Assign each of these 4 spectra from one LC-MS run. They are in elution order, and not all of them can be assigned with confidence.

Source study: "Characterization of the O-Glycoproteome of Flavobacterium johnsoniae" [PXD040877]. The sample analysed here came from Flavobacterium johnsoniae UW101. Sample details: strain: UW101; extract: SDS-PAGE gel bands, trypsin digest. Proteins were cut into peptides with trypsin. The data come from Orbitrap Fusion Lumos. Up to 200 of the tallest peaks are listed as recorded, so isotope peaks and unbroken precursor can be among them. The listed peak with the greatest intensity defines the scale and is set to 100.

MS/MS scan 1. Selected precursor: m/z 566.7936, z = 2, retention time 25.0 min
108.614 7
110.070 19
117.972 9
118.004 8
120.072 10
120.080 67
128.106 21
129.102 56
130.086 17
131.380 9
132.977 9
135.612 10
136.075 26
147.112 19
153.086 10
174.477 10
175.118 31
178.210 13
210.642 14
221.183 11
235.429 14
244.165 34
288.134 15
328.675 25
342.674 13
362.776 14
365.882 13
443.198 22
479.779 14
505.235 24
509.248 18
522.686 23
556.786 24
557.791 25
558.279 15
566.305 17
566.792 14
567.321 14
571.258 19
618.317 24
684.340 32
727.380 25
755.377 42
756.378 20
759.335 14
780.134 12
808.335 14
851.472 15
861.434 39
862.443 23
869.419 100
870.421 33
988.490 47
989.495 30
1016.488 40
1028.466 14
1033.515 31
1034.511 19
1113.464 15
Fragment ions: nothing assigned
Peptide matches: no confident match

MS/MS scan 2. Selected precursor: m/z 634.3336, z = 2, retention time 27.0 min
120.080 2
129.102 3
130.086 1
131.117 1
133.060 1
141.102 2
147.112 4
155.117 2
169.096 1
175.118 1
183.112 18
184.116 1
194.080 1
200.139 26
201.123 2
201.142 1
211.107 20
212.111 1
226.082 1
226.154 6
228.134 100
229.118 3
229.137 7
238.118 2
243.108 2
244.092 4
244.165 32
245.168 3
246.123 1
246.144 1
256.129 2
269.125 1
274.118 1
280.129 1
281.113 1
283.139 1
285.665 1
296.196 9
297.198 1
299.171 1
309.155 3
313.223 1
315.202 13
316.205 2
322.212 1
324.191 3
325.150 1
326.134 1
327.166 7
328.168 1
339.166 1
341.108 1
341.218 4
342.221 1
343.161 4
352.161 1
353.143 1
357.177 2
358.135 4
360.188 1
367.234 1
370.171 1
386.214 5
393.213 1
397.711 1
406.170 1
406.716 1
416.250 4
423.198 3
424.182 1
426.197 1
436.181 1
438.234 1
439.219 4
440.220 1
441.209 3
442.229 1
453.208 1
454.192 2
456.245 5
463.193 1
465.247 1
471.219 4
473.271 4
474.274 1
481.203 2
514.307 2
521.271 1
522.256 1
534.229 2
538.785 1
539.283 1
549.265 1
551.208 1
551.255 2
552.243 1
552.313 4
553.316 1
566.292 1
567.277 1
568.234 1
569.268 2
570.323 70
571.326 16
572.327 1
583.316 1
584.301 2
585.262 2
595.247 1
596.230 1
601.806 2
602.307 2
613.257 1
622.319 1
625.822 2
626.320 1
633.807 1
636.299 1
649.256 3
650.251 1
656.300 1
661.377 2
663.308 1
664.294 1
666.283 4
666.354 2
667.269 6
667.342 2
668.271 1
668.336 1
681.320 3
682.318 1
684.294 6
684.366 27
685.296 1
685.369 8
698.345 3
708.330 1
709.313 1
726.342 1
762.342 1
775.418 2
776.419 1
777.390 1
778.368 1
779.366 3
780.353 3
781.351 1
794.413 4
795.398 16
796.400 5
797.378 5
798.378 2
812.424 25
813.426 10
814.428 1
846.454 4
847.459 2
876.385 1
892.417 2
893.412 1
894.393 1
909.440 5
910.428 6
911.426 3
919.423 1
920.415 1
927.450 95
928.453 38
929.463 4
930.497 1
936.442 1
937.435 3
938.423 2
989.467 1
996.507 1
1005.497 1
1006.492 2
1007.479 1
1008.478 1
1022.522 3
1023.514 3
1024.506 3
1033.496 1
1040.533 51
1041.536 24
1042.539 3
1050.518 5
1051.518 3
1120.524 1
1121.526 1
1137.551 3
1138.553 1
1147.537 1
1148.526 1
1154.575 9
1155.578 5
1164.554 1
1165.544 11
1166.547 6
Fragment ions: [(129.102, "y1-H2O"), (130.086, "y1-NH3"), (147.112, "y1"), (200.139, "a2"), (201.142, "a2 iso1"), (211.107, "b2-NH3"), (212.111, "b2-NH3 iso1"), (228.134, "b2"), (229.137, "b2 iso1"), (313.223, "a3"), (324.191, "b3-NH3"), (341.218, "b3"), (342.221, "b3 iso1"), (625.822, "precursor-NH3 2+"), (626.320, "precursor-NH3 2+ iso1"), (909.440, "y7-H2O"), (910.428, "y7-NH3"), (911.426, "y7-NH3 iso1"), (927.450, "y7"), (928.453, "y7 iso1"), (929.463, "y7 iso2"), (1022.522, "y8-H2O"), (1023.514, "y8-NH3"), (1040.533, "y8"), (1041.536, "y8 iso1"), (1042.539, "y8 iso2"), (1137.551, "y9-NH3"), (1138.553, "y9-NH3 iso1"), (1154.575, "y9"), (1155.578, "y9 iso1")]
Peptide matches:
  LNIKHEEQEK 0.45

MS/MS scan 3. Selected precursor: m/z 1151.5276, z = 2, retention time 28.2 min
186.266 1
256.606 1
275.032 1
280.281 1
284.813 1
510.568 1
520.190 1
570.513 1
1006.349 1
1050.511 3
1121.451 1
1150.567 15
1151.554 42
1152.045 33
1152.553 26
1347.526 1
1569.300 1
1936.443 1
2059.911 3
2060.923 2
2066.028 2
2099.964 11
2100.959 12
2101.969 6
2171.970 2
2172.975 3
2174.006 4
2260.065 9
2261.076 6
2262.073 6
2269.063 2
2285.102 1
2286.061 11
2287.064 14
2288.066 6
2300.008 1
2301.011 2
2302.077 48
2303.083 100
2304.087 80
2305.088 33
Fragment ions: nothing assigned
Peptide matches: unassigned

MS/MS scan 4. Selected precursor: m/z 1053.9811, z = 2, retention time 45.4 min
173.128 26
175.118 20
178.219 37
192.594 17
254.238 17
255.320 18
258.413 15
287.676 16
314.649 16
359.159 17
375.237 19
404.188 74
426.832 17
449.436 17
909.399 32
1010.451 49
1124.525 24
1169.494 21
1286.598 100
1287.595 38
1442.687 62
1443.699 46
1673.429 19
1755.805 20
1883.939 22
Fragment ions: nothing assigned
Peptide matches: unassigned